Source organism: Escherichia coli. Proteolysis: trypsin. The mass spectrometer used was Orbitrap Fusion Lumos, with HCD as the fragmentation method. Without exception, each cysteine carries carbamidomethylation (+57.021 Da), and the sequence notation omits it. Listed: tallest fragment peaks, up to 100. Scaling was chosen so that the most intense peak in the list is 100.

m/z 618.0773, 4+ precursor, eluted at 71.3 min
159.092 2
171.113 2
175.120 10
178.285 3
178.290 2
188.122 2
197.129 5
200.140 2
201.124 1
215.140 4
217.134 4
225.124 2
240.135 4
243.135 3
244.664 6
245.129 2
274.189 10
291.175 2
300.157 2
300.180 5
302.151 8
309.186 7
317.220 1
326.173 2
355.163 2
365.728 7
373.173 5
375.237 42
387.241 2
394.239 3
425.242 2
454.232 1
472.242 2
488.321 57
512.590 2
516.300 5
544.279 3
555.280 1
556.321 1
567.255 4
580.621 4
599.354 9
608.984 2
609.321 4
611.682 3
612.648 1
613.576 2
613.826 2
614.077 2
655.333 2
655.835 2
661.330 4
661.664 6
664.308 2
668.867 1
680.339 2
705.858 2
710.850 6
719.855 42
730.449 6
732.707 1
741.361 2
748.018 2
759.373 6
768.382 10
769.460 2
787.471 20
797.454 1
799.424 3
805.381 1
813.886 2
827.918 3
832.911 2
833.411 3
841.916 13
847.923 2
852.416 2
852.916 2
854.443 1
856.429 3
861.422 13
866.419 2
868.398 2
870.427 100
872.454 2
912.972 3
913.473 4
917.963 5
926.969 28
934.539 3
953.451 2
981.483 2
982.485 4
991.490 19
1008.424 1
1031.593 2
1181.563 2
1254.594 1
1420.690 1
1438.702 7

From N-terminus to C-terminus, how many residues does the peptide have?
The peptide has 21 residues.

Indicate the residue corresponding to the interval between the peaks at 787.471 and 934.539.
The gap equals 147.068 and corresponds to phenylalanine (F), which has a residue mass of 147.068.

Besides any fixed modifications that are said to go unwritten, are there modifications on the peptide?
Negative.

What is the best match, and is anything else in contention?
  EKDLSWITQHAEPFGIEITVR (almost certain, 99%)

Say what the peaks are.
159.092 immonium W
171.113 internal-GI
175.120 y1
188.122 y3^2
197.129 internal-IT-H2O
201.124 internal-LS
215.140 internal-IT
217.134 internal-PF-CO
225.124 internal-IE-H2O
240.135 b2-H2O
243.135 internal-IE
244.664 y4^2
245.129 internal-PF
274.189 y2
300.157 internal-GIE
300.180 y5-H2O^2
302.151 internal-PFG
309.186 y5^2
355.163 b3-H2O
365.728 y6^2
373.173 b3
375.237 y3
394.239 y7^2
488.321 y4
512.590 b13^3
516.300 y9^2
544.279 internal-PFGIE
555.280 b5-H2O
580.621 b15^3
599.354 y5-H2O
613.576 precursor-H2O^4
613.826 precursor-NH3^4
614.077 precursor-NH3^4 13C
655.333 b11^2
655.835 b11^2 13C
661.330 b17^3
661.664 b17^3 13C
710.850 b12-H2O^2
719.855 b12^2
730.449 y6
732.707 b19^3
741.361 b6-H2O
759.373 b6
768.382 b13^2
769.460 y7-H2O
787.471 y7
799.424 y14^2
832.911 b14-H2O^2
833.411 b14-H2O^2 13C
841.916 b14^2
854.443 b7-H2O
861.422 b15-H2O^2
870.427 b15^2
872.454 b7
917.963 b16-H2O^2
926.969 b16^2
934.539 y8
982.485 b17-H2O^2
991.490 b17^2
1031.593 y9
1420.690 b12-H2O
1438.702 b12